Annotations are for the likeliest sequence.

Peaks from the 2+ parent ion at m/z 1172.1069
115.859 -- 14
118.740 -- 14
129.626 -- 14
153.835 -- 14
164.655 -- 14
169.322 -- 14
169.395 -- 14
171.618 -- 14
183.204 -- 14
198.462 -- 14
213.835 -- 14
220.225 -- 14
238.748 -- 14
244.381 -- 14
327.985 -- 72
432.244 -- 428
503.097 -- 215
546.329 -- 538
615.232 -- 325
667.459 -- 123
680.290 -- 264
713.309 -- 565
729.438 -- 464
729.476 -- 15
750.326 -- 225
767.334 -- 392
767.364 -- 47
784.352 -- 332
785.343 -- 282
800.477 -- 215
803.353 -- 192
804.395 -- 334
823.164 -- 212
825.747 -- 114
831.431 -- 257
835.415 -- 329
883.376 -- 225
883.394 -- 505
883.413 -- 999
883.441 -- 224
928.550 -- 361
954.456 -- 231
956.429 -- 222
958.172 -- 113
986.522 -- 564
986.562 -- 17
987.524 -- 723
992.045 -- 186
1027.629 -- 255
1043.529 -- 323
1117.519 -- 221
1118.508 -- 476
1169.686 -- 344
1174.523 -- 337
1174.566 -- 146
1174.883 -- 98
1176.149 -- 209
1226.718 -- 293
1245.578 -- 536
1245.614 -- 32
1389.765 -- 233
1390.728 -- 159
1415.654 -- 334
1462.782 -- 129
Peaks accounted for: [(432.244, "y4"), (729.438, "y7"), (800.477, "y8"), (928.550, "y9"), (1027.629, "y10"), (1169.686, "y12"), (1226.718, "y13"), (1389.765, "y14"), (986.522, "y20^2"), (1043.529, "y21^2"), (713.309, "b6"), (784.352, "b7"), (883.413, "b8"), (954.456, "b9"), (1117.519, "b10"), (1174.523, "b11"), (1245.578, "b12"), (1415.654, "b14"), (767.334, "b7-NH3")]
Best match: [Carbamidomethyl]-SINPDEAVAYGAAVQAAILIGDK 75%

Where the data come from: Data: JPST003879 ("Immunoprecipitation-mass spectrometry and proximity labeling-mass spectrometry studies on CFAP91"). Sampled organism(s): Mus musculus. Experimental condition: method: nanoLC-MS/MS, timsTOF Pro. Cleaved with trypsin.